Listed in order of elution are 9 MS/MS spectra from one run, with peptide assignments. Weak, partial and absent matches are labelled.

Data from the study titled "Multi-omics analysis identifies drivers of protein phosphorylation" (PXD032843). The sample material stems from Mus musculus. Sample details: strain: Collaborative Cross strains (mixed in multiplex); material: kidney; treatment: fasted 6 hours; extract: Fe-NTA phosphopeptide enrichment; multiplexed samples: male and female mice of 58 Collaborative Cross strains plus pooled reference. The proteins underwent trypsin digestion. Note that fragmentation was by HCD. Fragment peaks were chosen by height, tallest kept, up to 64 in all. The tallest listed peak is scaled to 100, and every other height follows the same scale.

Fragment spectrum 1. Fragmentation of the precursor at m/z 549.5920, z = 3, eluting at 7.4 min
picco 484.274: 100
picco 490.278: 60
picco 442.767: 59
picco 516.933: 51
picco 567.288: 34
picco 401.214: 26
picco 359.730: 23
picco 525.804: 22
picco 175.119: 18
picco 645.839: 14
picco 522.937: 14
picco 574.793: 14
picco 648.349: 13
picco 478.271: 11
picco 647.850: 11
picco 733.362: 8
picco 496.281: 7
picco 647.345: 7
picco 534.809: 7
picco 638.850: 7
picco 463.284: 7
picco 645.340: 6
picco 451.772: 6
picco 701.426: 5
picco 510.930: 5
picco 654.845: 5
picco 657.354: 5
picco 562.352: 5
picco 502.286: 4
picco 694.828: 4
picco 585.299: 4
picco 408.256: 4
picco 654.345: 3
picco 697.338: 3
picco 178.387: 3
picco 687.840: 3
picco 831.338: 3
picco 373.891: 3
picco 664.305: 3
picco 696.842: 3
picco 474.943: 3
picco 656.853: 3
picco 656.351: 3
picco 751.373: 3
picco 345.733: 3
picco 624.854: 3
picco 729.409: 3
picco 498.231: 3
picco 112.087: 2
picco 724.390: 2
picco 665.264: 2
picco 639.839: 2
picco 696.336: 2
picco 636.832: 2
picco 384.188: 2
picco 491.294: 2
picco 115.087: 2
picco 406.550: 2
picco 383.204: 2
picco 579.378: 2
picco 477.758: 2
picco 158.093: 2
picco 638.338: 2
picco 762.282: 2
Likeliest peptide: [TMTpro]-SAVSS[Phospho]HT[Phospho]AGLPR, outside chance or [TMTpro]-SAVS[Phospho]S[Phospho]HTAGLPR, outside chance or [TMTpro]-SAVS[Phospho]SHT[Phospho]AGLPR, outside chance
Same sequence; the site is what is uncertain.
Interpreted peaks (top candidate): 516.93 -> precursor-H3PO4(3+), 175.12 -> y1, 496.28 -> y5-NH3, 463.28 -> b2, 562.35 -> b3, 687.84 -> b11-H3PO4(2+), 112.09 -> Imm-R-NH3, 158.09 -> y1-NH3

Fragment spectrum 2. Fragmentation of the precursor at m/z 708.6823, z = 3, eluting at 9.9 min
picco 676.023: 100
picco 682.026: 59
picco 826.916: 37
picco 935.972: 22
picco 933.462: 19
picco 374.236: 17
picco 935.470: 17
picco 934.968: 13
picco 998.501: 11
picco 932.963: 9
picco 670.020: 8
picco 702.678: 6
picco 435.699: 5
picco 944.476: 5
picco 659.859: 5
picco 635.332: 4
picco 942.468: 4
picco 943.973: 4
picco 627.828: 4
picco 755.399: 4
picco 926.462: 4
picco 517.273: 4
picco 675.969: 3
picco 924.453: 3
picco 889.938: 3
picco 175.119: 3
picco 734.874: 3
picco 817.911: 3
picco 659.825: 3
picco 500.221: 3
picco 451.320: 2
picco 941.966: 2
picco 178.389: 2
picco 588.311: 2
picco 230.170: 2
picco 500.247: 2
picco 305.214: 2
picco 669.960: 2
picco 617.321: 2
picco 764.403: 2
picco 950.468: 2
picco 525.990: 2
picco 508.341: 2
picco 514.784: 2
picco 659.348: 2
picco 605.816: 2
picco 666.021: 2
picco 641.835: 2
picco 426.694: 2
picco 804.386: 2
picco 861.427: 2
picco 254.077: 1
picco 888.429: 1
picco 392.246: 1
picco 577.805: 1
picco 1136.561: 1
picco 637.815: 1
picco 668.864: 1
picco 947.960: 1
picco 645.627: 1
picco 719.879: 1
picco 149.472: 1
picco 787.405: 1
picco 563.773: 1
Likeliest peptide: [TMTpro]-S[Phospho]PSWQRPNQAAPSTGR, favoured or [TMTpro]-SPS[Phospho]WQRPNQAAPSTGR, outside chance
Same sequence; the site is what is uncertain.
Interpreted peaks (top candidate): 676.02 -> precursor-H3PO4(3+), 826.92 -> y15(2+), 998.50 -> y10, 702.68 -> precursor-H2O(3+), 755.40 -> b11-H3PO4(2+), 517.27 -> y5, 175.12 -> y1, 734.87 -> y13(2+), 817.91 -> y15-H2O(2+), 588.31 -> y6, 500.25 -> y5-NH3, 305.21 -> intact tag, 514.78 -> b6-H3PO4(2+), 659.35 -> y7, 641.84 -> y12(2+), 804.39 -> b11(2+), 577.81 -> y11(2+), 719.88 -> b10-H3PO4(2+), 787.41 -> y8, 563.77 -> b6(2+)

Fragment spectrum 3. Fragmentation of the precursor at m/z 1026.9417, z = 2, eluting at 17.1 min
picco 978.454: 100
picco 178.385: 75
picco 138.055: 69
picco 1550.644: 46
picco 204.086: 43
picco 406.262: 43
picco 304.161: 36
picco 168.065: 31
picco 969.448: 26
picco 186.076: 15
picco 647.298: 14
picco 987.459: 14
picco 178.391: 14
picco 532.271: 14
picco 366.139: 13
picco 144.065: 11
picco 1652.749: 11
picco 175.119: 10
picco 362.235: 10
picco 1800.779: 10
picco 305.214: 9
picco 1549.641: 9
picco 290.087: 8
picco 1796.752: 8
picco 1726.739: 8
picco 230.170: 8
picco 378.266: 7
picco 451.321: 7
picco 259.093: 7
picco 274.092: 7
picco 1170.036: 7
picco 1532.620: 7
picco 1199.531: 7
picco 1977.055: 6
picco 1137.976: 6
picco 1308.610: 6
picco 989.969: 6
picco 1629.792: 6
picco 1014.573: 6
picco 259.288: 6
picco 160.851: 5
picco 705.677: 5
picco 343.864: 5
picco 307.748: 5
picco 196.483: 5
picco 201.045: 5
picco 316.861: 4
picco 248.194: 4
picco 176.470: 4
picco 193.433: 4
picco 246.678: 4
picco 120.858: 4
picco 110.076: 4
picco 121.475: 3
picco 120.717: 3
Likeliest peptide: [TMTpro]-TPS[Phospho]SGTMSSADDLDER, outside chance or [TMTpro]-TPSS[Phospho]GTMSSADDLDER, outside chance or [TMTpro]-TPSSGT[Phospho]MSSADDLDER, outside chance or [TMTpro]-TPSSGTMS[Phospho]SADDLDER, outside chance
Same sequence; the site is what is uncertain.
Interpreted peaks (top candidate): 406.26 -> b1, 304.16 -> y2, 647.30 -> y5, 532.27 -> y4, 175.12 -> y1, 305.21 -> intact tag, 1549.64 -> y15-H3PO4, 378.27 -> a1, 1308.61 -> b11-H3PO4

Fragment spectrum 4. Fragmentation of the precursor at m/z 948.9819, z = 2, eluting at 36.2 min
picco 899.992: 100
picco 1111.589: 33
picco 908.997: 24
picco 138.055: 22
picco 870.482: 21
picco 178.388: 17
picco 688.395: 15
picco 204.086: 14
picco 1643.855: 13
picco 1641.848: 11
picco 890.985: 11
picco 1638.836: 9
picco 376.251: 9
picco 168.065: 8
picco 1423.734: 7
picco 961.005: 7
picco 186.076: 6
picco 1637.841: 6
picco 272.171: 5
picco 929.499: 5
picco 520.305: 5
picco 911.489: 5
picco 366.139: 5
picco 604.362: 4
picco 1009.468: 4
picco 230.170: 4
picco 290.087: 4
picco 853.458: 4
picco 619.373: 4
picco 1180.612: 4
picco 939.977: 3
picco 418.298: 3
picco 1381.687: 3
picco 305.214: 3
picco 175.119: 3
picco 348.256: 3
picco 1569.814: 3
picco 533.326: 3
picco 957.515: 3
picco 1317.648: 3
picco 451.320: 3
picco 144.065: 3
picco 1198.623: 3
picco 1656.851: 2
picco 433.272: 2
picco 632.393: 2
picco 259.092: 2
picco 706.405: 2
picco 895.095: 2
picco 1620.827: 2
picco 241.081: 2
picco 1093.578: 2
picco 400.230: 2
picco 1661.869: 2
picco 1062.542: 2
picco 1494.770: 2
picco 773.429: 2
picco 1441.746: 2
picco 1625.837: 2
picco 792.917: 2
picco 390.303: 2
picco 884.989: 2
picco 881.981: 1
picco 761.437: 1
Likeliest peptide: [TMTpro]-AGSVS[Phospho]PGSPPYLQPR, secure
Interpreted peaks: 899.99 -> precursor-H3PO4(2+), 1111.59 -> y10, 870.48 -> y7, 688.40 -> b5-H3PO4, 376.25 -> b1, 1423.73 -> y14-H3PO4, 272.17 -> y2, 929.50 -> b8-H3PO4, 520.31 -> b3, 1009.47 -> b8-H2O, 853.46 -> y7-NH3, 619.37 -> b4, 1180.61 -> y11-H3PO4, 939.98 -> precursor-H2O(2+), 305.21 -> intact tag, 175.12 -> y1, 348.26 -> a1, 957.52 -> y8, 433.27 -> b2, 1093.58 -> y10-H2O, 400.23 -> y3, 773.43 -> y6

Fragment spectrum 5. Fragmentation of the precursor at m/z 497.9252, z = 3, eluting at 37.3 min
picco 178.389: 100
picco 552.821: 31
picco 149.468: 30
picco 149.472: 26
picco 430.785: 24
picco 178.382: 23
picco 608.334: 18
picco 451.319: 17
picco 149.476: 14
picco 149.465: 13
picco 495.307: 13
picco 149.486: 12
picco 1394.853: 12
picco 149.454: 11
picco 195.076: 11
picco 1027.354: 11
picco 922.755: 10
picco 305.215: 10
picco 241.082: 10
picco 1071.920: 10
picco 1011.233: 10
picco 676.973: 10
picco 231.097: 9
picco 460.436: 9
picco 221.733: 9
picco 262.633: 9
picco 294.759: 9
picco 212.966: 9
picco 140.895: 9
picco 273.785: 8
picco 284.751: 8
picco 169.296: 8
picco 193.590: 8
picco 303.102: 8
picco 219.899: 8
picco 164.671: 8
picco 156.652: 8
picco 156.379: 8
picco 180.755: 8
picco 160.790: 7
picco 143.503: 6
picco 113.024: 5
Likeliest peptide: not identified

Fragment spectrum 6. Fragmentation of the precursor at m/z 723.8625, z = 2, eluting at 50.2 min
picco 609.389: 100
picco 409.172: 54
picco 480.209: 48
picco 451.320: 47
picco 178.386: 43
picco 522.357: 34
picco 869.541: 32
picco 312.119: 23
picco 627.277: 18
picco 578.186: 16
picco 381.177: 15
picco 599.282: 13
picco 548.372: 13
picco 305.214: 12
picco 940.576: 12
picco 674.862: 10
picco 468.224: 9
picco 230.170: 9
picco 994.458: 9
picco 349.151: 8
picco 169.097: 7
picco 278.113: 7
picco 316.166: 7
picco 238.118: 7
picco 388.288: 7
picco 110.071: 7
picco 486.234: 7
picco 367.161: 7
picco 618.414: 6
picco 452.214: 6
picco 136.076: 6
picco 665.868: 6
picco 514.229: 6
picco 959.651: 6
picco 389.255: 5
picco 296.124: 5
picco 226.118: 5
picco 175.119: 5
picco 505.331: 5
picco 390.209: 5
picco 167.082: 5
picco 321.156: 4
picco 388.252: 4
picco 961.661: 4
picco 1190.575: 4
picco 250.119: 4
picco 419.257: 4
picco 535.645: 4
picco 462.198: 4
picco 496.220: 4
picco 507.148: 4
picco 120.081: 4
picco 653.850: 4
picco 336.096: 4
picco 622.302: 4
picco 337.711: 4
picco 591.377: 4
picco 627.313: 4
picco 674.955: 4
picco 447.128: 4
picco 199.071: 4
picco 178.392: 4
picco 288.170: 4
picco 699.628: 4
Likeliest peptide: [Acetyl]-AES[Phospho]PAFLSAK[TMTpro], probable
Interpreted peaks: 609.39 -> y3, 409.17 -> b4-H3PO4, 480.21 -> b5-H3PO4, 451.32 -> y1, 522.36 -> y2, 869.54 -> y5, 312.12 -> b3-H3PO4, 627.28 -> b6-H3PO4, 578.19 -> b5, 305.21 -> intact tag, 940.58 -> y6, 169.10 -> internal-PA, 316.17 -> internal-PAF, 505.33 -> y2-NH3, 507.15 -> b4, 120.08 -> Imm-F, 336.10 -> internal-S[Phospho]PA, 591.38 -> y3-H2O

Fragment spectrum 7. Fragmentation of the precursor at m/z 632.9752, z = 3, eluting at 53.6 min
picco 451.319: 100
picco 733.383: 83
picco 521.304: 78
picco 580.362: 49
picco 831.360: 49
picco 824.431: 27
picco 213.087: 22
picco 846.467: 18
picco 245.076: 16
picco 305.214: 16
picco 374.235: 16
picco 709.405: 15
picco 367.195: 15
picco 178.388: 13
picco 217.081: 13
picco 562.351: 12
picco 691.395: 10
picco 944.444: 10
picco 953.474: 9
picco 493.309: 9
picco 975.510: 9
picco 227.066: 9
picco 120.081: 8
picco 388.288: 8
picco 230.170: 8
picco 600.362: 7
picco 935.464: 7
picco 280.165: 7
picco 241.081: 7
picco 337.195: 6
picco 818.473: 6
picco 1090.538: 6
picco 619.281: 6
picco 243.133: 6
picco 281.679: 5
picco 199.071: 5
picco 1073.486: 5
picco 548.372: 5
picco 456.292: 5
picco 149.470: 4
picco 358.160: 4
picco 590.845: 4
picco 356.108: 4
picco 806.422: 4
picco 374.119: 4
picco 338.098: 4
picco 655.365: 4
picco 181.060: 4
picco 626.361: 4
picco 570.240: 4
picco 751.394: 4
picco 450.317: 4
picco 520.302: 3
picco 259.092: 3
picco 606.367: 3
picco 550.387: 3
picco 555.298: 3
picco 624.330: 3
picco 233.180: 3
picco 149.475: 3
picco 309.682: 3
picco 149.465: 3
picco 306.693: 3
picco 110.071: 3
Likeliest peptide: [TMTpro]-S[Phospho]FPDIEDEEK[TMTpro], secure
Interpreted peaks: 451.32 -> y1, 733.38 -> b4-H3PO4, 521.30 -> b2-H3PO4, 580.36 -> y2, 831.36 -> b4, 824.43 -> y4, 213.09 -> internal-PD, 846.47 -> b5-H3PO4, 245.08 -> internal-ED, 305.21 -> intact tag, 709.41 -> y3, 217.08 -> internal-ED-CO, 562.35 -> y2-H2O, 691.40 -> y3-H2O, 944.44 -> b5, 953.47 -> y5, 975.51 -> b6-H3PO4, 227.07 -> internal-ED-H2O, 120.08 -> Imm-F, 935.46 -> y5-H2O, 241.08 -> internal-EE-H2O, 1090.54 -> b7-H3PO4, 619.28 -> b2, 243.13 -> internal-IE, 281.68 -> y2-H2O(2+), 1073.49 -> b6, 358.16 -> internal-DIE, 356.11 -> internal-EDE-H2O, 806.42 -> y4-H2O, 374.12 -> internal-EDE, 570.24 -> internal-PDIED, 259.09 -> internal-EE

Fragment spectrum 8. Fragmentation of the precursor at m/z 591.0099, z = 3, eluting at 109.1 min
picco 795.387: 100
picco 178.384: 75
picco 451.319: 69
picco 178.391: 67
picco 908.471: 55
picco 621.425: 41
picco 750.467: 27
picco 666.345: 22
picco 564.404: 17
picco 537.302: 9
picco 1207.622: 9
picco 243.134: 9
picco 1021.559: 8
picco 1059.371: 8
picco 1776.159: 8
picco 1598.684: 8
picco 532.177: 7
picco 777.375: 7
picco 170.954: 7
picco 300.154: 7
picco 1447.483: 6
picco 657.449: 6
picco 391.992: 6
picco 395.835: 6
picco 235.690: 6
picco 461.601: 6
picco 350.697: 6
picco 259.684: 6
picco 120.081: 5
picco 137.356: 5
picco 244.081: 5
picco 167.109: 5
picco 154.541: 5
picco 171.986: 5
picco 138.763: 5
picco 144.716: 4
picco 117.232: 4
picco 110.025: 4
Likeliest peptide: [TMTpro]-TMEEILEGLK[TMTpro], secure
Interpreted peaks: 795.39 -> b4, 451.32 -> y1, 908.47 -> b5, 621.43 -> y3, 750.47 -> y4, 666.35 -> b3, 564.40 -> y2, 537.30 -> b2, 1207.62 -> b8, 243.13 -> internal-EI, 1021.56 -> b6, 777.38 -> b4-H2O, 300.15 -> internal-LEG

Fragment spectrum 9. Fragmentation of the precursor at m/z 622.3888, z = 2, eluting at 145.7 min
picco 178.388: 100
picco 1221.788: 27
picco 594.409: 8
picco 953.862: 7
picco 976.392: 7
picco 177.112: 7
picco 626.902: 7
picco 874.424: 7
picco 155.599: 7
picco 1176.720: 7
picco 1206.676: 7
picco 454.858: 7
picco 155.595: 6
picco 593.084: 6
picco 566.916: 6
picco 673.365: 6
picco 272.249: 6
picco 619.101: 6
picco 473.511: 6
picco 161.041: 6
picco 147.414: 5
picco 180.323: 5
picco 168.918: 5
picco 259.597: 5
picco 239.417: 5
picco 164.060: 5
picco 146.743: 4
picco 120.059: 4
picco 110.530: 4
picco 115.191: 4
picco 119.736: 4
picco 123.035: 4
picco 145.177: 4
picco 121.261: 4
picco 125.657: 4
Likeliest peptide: unknown